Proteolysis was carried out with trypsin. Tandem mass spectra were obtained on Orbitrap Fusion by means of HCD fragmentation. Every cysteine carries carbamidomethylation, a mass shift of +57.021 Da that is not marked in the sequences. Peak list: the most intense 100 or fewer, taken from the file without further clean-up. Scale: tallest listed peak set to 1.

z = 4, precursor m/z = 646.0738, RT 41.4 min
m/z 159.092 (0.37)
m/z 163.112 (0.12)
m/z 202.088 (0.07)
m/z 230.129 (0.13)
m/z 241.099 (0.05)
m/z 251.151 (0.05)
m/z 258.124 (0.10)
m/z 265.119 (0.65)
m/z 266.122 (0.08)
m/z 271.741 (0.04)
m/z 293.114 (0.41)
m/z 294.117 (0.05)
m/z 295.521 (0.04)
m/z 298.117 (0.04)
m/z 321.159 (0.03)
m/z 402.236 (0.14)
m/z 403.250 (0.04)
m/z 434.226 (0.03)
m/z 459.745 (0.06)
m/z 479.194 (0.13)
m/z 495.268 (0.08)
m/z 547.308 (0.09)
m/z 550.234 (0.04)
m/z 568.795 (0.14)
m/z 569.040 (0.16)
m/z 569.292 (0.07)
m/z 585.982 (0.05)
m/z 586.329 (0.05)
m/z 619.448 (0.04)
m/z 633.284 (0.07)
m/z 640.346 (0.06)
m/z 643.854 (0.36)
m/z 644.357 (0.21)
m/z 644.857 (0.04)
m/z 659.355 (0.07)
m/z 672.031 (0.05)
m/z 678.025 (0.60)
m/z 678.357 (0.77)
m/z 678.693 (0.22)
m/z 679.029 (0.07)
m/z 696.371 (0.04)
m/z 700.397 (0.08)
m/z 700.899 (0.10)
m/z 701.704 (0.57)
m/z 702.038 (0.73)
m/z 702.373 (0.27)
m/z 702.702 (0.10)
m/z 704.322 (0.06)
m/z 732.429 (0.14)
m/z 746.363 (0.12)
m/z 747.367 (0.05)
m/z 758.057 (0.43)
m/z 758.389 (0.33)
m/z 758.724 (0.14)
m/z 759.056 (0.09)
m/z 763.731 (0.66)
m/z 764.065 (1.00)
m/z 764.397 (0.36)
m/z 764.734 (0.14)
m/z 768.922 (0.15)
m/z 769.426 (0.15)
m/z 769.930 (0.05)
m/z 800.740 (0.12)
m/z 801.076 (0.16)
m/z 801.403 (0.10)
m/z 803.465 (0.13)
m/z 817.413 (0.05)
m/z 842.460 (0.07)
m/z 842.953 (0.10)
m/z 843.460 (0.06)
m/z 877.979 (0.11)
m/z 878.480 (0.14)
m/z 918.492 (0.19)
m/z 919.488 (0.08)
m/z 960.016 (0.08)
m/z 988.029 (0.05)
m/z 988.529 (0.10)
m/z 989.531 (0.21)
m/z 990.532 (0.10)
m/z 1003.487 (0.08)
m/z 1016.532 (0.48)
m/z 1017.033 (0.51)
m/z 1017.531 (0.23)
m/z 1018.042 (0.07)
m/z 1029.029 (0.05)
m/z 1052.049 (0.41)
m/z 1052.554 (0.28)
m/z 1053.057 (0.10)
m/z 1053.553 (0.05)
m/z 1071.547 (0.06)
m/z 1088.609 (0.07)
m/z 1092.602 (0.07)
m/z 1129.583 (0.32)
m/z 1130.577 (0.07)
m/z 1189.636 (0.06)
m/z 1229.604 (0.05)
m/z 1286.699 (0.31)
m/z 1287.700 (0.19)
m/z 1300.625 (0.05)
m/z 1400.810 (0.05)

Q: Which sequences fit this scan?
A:
* YEWAGGYAFHLPTVADAGKIEASK - 0.99

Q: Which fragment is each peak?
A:
y4	434.226
y5	547.308
y7	732.429
y8	803.465
y8++	402.236
y9	918.492
y10	989.531
y10++	495.268
y12	1189.636
y13	1286.699
y13++	643.854
y14++	700.397
y15++	768.922
y16++	842.460
y17++	877.979
y19++	988.029
y20++	1016.532
y20+++	678.025
y21++	1052.049
y21+++	701.704
y22+++	763.731
b2	293.114
b3	479.194
b4	550.234
a2	265.119
int(WA-CO)	230.129
int(HL)	251.151
int(WA)	258.124
immonium W	159.092
a2 isotope	266.122
b2 isotope	294.117
y13++ isotope	644.357
y13++ 2nd isotope	644.857
y20+++ isotope	678.357
y20+++ 2nd isotope	678.693
y20+++ 3rd isotope	679.029
y14++ isotope	700.899
y21+++ isotope	702.038
y21+++ 2nd isotope	702.373
y21+++ 3rd isotope	702.702
y22+++ isotope	764.065
y22+++ 2nd isotope	764.397
y22+++ 3rd isotope	764.734
y15++ isotope	769.426
y15++ 2nd isotope	769.930
y17++ isotope	878.480
y9 isotope	919.488
y19++ isotope	988.529
y10 isotope	990.532
y20++ isotope	1017.033
y20++ 2nd isotope	1017.531
y20++ 3rd isotope	1018.042
y21++ isotope	1052.554
y21++ 2nd isotope	1053.057
y21++ 3rd isotope	1053.553
y13 isotope	1287.700

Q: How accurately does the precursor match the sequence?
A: We calculate m/z 646.0735, so the error is +0.5 ppm.

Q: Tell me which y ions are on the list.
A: y4, y5, y7, y8, y9, y10, y12, y13, y14, y15, y16, y17, y19, y20, y21 and y22.

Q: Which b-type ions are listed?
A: b2, b3 and b4.